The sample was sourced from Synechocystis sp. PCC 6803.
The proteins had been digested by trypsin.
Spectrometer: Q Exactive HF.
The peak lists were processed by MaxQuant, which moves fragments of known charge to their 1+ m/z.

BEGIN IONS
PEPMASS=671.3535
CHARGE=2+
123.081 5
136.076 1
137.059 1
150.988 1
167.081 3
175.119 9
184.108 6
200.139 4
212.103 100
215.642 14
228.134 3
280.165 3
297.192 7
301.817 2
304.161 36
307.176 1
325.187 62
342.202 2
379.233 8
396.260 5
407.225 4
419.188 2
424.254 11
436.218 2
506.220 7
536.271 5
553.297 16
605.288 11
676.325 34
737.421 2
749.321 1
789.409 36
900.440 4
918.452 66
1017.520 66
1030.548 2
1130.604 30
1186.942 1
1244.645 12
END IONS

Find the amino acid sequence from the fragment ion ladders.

For the precursor at m/z 671.3535 in charge state 2+, the neutral mass is 1340.692 Da.

y series (read from the C-terminus; start 19.018, water plus a proton):
y1 175.119: +156.101 = R
y2 304.161: +129.042 = E
y3 419.188: +115.027 = D
y4 506.220: +87.032 = S
y5 605.288: +99.068 = V
y6 676.325: +71.037 = A
y7 789.409: +113.084 = L/I
y8 918.452: +129.043 = E
y9 1017.520: +99.068 = V
y10 1130.604: +113.084 = L/I
y11 1244.645: +114.041 = N
Remaining mass between the last y ion and MH+: 97.05 = P

Here is the b series, read from the N-terminus and starting from a proton (1.007):
b2 212.103: +211.096 = possibly N + P (order not shown)
b3 325.187: +113.084 = L/I
b4 424.254: +99.067 = V
b5 553.297: +129.043 = E
b7 737.421: +184.124 = possibly A + L/I (order not shown)

The spectrum is assigned to PNIVEIAVSDER, calculated mass 1340.694 Da. The steps do not tell L from I, so the letters chosen there are not shown by the ladders.

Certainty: confident, 99%
Peak labels: y1 at 175.12 | a2 at 184.11 | int(NI-CO) at 200.14 | b2 at 212.10 | int(NI) at 228.13 | a3 at 297.19 | y2 at 304.16 | b3-H2O at 307.18 | b3 at 325.19 | int(IVE) at 342.20 | a4 at 396.26 | b4-NH3 at 407.23 | y3 at 419.19 | b4 at 424.25 | y4 at 506.22 | b5-NH3 at 536.27 | b5 at 553.30 | y5 at 605.29 | y6 at 676.33 | b7 at 737.42 | y7 at 789.41 | y8-H2O at 900.44 | y8 at 918.45 | y9 at 1017.52 | y10 at 1130.60 | y11 at 1244.65